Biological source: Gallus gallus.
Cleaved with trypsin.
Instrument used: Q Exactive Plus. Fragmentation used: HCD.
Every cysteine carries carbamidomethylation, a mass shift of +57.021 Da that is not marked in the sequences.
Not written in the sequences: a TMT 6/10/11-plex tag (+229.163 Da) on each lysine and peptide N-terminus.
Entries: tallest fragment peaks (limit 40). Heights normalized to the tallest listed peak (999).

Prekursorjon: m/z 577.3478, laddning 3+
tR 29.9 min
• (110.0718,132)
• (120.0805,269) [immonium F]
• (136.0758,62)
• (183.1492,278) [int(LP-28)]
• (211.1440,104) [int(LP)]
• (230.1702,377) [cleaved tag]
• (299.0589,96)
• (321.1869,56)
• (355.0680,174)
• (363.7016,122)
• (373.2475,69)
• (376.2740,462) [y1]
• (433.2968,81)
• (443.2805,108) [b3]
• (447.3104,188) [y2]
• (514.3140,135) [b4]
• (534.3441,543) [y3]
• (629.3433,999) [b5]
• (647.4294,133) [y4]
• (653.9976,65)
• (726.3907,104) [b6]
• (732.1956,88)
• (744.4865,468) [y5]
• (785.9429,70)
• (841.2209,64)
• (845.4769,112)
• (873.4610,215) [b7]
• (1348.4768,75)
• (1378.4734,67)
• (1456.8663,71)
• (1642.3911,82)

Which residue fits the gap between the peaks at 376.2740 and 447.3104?
Observed difference: 71.0364. Matching residue: alanine (A). Residue mass: 71.0371.

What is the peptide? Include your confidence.
AAAADPFLPLSAK, probability 0.99

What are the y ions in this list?
y1, y2, y3, y4 and y5.